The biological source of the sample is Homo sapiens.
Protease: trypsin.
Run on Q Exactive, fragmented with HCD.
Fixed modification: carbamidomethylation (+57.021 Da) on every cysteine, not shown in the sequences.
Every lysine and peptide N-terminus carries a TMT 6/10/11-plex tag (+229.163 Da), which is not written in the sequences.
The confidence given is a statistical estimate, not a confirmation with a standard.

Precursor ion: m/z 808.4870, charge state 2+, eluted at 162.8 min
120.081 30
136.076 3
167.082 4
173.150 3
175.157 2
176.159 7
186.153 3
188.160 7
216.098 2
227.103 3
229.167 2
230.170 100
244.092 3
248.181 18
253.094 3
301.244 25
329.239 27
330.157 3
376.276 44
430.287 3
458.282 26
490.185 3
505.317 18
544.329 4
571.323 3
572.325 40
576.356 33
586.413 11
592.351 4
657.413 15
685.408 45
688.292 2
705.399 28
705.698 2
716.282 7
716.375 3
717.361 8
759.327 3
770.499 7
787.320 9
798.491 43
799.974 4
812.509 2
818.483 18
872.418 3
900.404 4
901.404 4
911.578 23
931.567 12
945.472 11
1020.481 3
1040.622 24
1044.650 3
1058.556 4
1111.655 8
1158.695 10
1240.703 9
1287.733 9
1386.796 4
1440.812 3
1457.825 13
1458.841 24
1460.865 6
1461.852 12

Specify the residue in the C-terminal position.
Residue: lysine (K).

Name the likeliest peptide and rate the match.
VENLLLEAEK
Probability correct: 0.99

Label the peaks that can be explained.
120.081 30 ?
136.076 3 ?
167.082 4 ?
173.150 3 ?
175.157 2 ?
176.159 7 ?
186.153 3 ?
188.160 7 ?
216.098 2 int(EN-CO)
227.103 3 ?
229.167 2 ?
230.170 100 intact tag
244.092 3 int(EN)
248.181 18 ?
253.094 3 ?
301.244 25 a1
329.239 27 b1
330.157 3 ?
376.276 44 y1
430.287 3 a2
458.282 26 b2
490.185 3 ?
505.317 18 y2
544.329 4 a3
571.323 3 ?
572.325 40 b3
576.356 33 y3
586.413 11 ?
592.351 4 ?
657.413 15 a4
685.408 45 b4
688.292 2 ?
705.399 28 y4
705.698 2 ?
716.282 7 ?
716.375 3 ?
717.361 8 ?
759.327 3 ?
770.499 7 a5
787.320 9 ?
798.491 43 b5
799.974 4 precursor-NH3 2+
812.509 2 ?
818.483 18 y5
872.418 3 ?
900.404 4 ?
901.404 4 ?
911.578 23 b6
931.567 12 y6
945.472 11 ?
1020.481 3 ?
1040.622 24 b7
1044.650 3 y7
1058.556 4 ?
1111.655 8 b8
1158.695 10 y8
1240.703 9 b9
1287.733 9 y9
1386.796 4 ?
1440.812 3 ?
1457.825 13 ?
1458.841 24 ?
1460.865 6 ?
1461.852 12 ?

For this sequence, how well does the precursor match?
The calculated value is m/z 808.4872, and the resulting error is -0.2 ppm.

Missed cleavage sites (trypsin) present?
No, none.